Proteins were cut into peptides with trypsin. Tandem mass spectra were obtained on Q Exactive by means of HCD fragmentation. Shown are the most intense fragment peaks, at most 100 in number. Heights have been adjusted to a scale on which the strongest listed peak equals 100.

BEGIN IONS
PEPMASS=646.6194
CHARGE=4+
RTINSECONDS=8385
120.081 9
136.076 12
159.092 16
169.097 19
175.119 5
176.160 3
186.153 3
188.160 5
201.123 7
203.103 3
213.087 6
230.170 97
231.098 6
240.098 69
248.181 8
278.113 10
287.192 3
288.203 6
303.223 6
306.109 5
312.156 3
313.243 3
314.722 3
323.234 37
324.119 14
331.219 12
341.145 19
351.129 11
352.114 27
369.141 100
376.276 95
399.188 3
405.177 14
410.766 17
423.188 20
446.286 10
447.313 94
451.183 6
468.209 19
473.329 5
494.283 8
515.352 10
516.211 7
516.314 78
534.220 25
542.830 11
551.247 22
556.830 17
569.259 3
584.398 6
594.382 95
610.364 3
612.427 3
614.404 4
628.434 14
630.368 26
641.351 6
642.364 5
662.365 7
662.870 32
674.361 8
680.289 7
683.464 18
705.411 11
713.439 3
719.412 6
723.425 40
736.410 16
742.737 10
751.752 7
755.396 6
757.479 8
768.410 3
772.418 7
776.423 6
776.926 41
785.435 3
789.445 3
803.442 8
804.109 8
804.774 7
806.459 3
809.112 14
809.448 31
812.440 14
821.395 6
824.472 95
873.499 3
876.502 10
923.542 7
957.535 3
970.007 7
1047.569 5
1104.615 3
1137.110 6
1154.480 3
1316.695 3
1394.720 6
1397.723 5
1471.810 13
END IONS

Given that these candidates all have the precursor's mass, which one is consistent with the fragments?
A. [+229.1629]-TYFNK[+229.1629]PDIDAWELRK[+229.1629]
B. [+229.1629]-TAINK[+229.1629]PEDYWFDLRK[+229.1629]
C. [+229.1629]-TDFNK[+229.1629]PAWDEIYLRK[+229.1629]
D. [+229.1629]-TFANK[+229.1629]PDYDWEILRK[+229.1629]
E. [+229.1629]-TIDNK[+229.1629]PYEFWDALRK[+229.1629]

Answer: A

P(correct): 0.99
Peaks accounted for:
m/z 120.081: imm(F)
m/z 136.076: imm(Y)
m/z 159.092: imm(W)
m/z 230.170: intact tag
m/z 303.223: a1
m/z 314.722: y3-NH3 2+
m/z 323.234: y3 2+
m/z 331.219: b1
m/z 376.276: y1
m/z 494.283: b2
m/z 515.352: y2-NH3
m/z 516.314: y6 2+
m/z 556.830: b5 2+
m/z 610.364: y11 3+
m/z 628.434: y3-NH3
m/z 630.368: y8 2+
m/z 641.351: b3
m/z 642.364: p-NH3 4+
m/z 662.870: b7 2+
m/z 719.412: b8 2+
m/z 736.410: y10 2+
m/z 751.752: y14 3+
m/z 755.396: b4
m/z 757.479: y4-NH3
m/z 768.410: b9-NH3 2+
m/z 776.926: b9 2+
m/z 803.442: b10-H2O 2+
m/z 812.440: b10 2+
m/z 970.007: b12 2+
m/z 1471.810: y10